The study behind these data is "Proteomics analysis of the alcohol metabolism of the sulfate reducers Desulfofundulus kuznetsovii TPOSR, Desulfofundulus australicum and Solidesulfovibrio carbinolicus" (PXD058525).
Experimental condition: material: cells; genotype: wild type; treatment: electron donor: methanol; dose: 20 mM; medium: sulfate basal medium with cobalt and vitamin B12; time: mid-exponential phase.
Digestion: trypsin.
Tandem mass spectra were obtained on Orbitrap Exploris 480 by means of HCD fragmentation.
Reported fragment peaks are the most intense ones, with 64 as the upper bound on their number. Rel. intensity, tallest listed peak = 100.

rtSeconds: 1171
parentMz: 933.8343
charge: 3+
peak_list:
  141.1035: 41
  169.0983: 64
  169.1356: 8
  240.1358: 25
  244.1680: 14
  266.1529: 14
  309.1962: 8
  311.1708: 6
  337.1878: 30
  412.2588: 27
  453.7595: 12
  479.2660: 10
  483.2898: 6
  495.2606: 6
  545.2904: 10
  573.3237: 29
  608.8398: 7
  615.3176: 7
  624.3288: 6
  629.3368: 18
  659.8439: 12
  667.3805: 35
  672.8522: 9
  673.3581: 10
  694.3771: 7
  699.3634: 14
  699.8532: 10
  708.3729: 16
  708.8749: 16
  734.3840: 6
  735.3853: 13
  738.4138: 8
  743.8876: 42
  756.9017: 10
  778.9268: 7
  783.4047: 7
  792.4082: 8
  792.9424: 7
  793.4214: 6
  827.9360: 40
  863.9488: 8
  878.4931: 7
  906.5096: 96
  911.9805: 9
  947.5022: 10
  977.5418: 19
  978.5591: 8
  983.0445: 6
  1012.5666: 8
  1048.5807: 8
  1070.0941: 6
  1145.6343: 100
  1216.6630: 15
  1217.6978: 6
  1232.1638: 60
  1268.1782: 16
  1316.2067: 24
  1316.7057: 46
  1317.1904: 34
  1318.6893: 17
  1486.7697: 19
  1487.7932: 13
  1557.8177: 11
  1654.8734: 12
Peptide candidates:
1. PAPAPVEDRPAPVQSAAPAAPAAPSAPAPK | strong
Modifications: none | Precursor mass error: +3.4 ppm | Matched intensity: 70% | Bonds covered: 14 of 29 | From protein: RNA-binding protein KhpB (khpB, A0A4P6HI69) | Location: 124-153 | Measured neutral mass: 2798.481 Da
Fragment annotation:
1145.6343 → y13
906.5096 → y10
169.0983 → b2
1232.1638 → y26++
1316.7057 → y28++ isotope
141.1035 → a2
827.9360 → b17++
667.3805 → y7
337.1878 → b4
573.3237 → y13++
412.2588 → y4
240.1358 → internal APA
1316.2067 → y28++
977.5418 → y11
1318.6893 → b29-NH3++
1216.6630 → y14
266.1529 → b3
244.1680 → y2
453.7595 → y10++
1654.8734 → b17
756.9017 → b15++
479.2660 → internal PAAPAA
947.5022 → b20++
911.9805 → b19++
792.4082 → b16++
738.4138 → y8
309.1962 → a4
1048.5807 → y12
792.9424 → y18-NH3++
783.4047 → b16-H2O++
608.8398 → y14++
311.1708 → internal AAPA
495.2606 → internal PAAPSA
483.2898 → y5